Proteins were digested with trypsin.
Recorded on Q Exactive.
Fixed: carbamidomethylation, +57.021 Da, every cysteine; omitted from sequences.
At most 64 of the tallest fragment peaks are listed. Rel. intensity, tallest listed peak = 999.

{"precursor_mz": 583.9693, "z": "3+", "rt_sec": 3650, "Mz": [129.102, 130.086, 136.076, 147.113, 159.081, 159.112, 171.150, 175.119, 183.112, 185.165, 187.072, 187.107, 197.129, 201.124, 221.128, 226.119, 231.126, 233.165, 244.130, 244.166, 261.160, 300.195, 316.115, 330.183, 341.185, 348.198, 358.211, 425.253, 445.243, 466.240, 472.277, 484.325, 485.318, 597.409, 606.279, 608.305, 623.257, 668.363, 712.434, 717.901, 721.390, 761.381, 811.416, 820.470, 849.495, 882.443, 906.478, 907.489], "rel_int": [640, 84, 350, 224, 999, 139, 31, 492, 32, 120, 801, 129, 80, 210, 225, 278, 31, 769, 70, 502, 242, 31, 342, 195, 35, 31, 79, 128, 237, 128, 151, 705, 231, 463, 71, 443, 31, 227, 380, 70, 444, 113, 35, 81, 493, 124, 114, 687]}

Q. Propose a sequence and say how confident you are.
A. {"DAEVGWDKHDIPVLR": "99%"}

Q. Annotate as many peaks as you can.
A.
175.119,y1+ +R
484.325,y4+ +PVL
597.409,y5+ +I
712.434,y6+ +D
849.495,y7+ +H
425.253,y7++
668.363,y11++
717.901,y12++ +V
187.072,b2+ +DA
316.115,b3+ +E
Likely also present: LFSVLYSNPK [z=2] - y1+ 147.113, y2+ 244.166, b2+ 261.160, y3+ 358.211, y4+ 445.243, y5+ 608.305, y6+ 721.390, y8+ 907.489